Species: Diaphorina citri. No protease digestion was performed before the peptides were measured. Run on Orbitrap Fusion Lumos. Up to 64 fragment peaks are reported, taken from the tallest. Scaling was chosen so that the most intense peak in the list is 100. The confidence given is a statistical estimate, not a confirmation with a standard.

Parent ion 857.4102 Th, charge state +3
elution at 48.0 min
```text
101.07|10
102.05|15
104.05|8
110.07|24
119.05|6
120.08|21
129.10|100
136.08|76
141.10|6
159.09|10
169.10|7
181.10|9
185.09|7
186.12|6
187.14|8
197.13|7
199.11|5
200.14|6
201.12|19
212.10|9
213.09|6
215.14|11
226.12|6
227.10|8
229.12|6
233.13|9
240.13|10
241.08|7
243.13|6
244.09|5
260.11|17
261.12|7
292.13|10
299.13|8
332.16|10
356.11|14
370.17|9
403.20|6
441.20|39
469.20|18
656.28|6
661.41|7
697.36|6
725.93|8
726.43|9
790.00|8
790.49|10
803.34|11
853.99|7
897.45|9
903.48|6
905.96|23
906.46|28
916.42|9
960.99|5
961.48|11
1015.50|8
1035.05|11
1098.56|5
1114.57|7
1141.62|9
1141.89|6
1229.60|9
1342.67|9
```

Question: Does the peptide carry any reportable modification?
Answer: Yes, the following: cyclisation to pyroglutamate on the N-terminus.

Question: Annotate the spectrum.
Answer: 656.28 y5, 803.34 y6, 916.42 y7, 1015.50 y8, 1114.57 y9, 1229.60 y10, 1342.67 y11, 905.96 y16^2+, 241.08 b2, 356.11 b3, 469.20 b4, 897.45 y16-NH3^2+, 960.99 y17-H2O^2+, 961.48 y17-NH3^2+, 213.09 a2, 441.20 a4, 299.13 internal PNS, 101.07 imm Q, 102.05 imm E, 110.07 imm H, 120.08 imm F, 136.08 imm Y, 906.46 y16^2+ 13C

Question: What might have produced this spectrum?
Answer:
  (pyro)-QEDIYQPNSAVLDVVIFHRDDN [99%]

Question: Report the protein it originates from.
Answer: Allergen Cr-PI (LOC103514781, A0A1S4EI64), residues 992 to 1013.

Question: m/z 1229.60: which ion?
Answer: m/z 1229.60 is y10: the last 10 residues (DVVIFHRDDN), charge 1+.